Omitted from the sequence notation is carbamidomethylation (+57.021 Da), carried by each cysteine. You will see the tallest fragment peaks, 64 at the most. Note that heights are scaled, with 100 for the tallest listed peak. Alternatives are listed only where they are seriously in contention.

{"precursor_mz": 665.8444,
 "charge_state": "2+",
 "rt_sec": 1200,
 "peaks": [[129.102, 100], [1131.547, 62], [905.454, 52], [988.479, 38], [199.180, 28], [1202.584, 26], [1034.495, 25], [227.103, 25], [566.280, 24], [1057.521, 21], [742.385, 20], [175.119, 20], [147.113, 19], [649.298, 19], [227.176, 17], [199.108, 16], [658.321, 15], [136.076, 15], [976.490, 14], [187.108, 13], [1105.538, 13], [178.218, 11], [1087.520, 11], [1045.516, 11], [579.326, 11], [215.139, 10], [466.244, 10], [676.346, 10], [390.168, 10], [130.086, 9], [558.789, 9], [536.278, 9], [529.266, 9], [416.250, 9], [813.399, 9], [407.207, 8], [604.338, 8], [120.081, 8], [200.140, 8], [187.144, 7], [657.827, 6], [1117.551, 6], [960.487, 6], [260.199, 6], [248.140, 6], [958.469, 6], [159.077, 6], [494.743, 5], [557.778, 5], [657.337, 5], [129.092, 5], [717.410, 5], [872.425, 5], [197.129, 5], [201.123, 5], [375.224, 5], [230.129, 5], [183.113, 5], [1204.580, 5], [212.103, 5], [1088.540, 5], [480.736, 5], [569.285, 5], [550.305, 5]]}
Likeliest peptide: KAPEYYLYQR
Estimated probability: 0.99
PTMs: none
Elemental formula: C63H91N15O17
Calculated monoisotopic mass: 1329.6717 Da
Error: +1.9 ppm
Intensity explained: 33%
Bonds covered: 8 of 9
Protein match: Metal transporter CNNM2 (CNNM2, Q9H8M5)
Residues: 670-679
Protein's organism: Homo sapiens
Order not fixed by the main ion series: Y8-Q9
Fragment ions:
175.119 → y1+
466.244 → y3+
579.326 → y4+
742.385 → y5+
905.454 → y6+
1034.495 → y7+
1131.547 → y8+
566.280 → y8++
1202.584 → y9+
200.140 → b2+
183.113 → b2-NH3+
657.337 → prec-NH3++
390.168 → PEY internal
136.076 → imm Y

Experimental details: The sample was prepared from Homo sapiens. The sample: strain: HEK-293T; material: cells; genotype: Flag empty vector; treatment: anti-Flag immunoprecipitation; time: 48 h after transfection; extract: Flag M2-agarose pull-down, SDS-PAGE. Digestion: trypsin. Fragment spectra were generated by HCD and measured on Orbitrap Fusion Lumos.